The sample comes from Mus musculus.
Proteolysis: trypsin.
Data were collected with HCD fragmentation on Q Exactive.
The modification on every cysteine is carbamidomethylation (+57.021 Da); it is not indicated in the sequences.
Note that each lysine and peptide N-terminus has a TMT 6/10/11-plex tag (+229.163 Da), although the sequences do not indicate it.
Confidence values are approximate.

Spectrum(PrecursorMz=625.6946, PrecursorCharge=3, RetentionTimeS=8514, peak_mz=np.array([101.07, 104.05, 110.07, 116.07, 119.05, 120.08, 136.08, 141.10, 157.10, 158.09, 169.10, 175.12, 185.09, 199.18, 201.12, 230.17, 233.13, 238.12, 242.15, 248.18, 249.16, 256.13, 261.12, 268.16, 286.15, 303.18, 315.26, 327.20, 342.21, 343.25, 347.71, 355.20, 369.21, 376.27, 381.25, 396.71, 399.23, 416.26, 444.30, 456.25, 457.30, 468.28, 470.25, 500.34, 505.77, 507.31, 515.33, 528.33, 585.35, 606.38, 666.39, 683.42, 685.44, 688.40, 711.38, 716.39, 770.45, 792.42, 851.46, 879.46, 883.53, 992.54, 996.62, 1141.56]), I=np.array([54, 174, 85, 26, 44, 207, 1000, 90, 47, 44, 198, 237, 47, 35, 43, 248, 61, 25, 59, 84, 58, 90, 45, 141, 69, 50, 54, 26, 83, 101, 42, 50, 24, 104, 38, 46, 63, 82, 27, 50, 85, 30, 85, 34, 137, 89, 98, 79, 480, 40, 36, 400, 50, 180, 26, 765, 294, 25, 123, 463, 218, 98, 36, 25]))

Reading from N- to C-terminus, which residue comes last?
It is arginine (R).

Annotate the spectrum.
ion	m/z
y1	175.12
y2	303.18
y3	416.26
y4	515.33
y6	683.42
y6(2+)	342.21
y7	770.45
y8	883.53
y9	996.62
b1	343.25
b2	457.30
b3	528.33
b4	585.35
b5	716.39
b6	879.46
b7	992.54
y1-17	158.09
y2-17	286.15
y3-17	399.23
y6-17	666.39
a1	315.26
a3	500.34
a5	688.40
a6	851.46
internal PA-28	141.10
internal SP-28	157.10
internal PA	169.10
internal SP	185.09
internal LS	201.12
internal SPA-18	238.12
internal LQ	242.15
internal SPA	256.13
internal PAV	268.16
internal SPAV	355.20
internal LSPA	369.21
internal PAVL	381.25
imm Q	101.07
imm M	104.05
imm Y	136.08
tag ion	230.17

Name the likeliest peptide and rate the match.
INAGMYILSPAVLQR
Estimated probability: 99%